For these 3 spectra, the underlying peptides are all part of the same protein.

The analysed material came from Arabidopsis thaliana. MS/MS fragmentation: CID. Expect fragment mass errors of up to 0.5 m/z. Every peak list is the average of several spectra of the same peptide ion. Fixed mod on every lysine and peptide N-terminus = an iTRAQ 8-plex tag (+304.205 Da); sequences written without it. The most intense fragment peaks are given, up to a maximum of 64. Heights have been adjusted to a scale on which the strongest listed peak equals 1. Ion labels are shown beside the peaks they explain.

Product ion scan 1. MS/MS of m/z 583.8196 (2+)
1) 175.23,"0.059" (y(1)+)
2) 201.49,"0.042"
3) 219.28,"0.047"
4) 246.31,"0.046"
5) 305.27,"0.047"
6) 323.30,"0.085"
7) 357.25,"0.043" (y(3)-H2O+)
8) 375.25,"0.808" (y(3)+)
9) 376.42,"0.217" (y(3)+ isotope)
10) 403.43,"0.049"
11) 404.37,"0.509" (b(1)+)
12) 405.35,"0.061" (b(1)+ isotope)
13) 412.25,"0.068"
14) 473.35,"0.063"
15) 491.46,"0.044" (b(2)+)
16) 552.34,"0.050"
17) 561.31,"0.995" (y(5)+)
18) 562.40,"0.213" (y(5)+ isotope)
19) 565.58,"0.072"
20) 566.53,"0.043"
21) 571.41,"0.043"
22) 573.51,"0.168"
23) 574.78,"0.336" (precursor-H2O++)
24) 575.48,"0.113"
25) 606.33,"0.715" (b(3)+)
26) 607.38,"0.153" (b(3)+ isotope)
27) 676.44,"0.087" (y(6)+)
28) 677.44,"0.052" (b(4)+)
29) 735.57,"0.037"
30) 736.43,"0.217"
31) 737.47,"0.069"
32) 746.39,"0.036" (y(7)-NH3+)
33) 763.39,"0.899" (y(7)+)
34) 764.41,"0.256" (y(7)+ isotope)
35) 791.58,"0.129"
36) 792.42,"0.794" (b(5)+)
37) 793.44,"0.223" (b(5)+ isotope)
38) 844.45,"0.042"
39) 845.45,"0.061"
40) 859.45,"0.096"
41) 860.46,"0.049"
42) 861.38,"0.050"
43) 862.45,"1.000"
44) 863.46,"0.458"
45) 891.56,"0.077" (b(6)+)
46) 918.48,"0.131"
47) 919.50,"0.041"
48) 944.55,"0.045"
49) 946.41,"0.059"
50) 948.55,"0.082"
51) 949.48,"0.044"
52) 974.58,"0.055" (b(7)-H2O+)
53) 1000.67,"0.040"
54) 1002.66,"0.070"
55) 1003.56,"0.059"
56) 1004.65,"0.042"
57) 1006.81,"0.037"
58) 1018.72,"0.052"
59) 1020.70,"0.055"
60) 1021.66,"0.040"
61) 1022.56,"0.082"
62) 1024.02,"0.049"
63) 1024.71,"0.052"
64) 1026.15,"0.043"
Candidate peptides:
1. VSDADVTR	99%

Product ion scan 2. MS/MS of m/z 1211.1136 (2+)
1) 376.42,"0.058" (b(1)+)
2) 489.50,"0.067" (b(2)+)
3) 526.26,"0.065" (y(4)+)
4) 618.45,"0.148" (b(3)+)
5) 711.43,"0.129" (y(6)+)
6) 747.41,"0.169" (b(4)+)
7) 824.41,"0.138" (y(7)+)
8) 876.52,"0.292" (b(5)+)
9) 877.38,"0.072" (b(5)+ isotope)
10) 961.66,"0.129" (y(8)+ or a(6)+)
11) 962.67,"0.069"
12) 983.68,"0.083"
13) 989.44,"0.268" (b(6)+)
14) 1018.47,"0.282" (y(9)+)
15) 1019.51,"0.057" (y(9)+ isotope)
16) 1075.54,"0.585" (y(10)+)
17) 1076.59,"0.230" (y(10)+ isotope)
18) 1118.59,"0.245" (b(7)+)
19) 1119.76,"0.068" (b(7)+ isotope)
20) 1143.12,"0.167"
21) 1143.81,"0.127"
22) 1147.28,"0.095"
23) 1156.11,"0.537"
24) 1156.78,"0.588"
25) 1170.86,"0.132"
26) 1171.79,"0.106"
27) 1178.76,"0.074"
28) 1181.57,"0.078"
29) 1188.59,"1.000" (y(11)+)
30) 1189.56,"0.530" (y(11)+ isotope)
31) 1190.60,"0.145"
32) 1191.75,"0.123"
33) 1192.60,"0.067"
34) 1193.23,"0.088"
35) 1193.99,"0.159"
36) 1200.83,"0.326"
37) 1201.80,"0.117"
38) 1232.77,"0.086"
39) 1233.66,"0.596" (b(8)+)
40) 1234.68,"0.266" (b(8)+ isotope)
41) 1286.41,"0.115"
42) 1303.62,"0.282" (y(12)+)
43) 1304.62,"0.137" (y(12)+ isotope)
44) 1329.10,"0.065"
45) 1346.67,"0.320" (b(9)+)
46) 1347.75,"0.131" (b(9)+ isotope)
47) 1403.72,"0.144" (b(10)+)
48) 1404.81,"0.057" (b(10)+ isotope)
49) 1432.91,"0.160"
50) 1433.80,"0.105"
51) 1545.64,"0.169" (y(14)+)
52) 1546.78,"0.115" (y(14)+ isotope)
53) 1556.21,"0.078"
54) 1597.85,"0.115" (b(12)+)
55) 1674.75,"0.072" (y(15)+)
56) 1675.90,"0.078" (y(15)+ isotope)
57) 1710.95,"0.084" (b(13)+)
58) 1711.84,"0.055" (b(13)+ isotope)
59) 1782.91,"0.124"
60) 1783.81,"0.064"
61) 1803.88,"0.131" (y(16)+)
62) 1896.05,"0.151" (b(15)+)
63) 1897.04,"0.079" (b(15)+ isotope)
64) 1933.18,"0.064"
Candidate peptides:
1. ALEEEIEDIGGHLNAYTSR	99%

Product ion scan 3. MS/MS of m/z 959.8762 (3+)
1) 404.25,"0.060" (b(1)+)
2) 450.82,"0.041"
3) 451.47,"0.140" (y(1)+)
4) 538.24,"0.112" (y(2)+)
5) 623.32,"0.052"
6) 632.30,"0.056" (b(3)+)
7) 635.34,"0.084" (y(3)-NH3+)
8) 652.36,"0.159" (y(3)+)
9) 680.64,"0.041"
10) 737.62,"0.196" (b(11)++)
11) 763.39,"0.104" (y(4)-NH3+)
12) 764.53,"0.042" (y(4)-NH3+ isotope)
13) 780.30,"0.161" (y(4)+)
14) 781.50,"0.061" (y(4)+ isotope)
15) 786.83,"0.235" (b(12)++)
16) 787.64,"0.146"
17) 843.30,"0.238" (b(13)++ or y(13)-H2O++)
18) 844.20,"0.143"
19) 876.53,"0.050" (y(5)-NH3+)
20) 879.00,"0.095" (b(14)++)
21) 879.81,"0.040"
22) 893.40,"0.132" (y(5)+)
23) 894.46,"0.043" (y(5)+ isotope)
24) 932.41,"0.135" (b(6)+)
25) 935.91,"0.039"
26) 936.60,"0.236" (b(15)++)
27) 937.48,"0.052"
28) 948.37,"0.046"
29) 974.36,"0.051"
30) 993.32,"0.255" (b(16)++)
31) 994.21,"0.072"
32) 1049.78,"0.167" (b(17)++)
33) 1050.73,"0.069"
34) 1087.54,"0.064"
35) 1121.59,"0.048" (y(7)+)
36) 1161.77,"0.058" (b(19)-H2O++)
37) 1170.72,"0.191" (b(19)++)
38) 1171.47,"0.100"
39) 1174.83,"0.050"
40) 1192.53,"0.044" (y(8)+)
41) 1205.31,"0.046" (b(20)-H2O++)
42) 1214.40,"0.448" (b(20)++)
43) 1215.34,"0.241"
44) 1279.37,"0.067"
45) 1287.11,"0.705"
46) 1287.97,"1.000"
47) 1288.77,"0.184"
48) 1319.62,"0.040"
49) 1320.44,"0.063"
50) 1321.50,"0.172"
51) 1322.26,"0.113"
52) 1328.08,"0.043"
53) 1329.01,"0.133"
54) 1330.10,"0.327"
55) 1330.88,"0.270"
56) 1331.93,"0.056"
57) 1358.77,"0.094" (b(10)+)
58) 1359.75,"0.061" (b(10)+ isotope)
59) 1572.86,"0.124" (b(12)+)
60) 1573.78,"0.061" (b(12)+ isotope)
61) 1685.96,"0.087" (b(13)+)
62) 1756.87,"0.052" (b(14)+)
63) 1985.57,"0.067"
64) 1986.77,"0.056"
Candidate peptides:
1. VLDSNVNQALDVLADILQNSK	99%

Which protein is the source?
Probable mitochondrial-processing peptidase subunit beta, mitochondrial (MPPbeta, Q42290).

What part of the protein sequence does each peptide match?
ALEEEIEDIGGHLNAYTSR (158-176), VLDSNVNQALDVLADILQNSK (185-205), VSDADVTR (434-441).

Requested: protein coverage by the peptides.
Sequence coverage: 48/531 residues, 9%.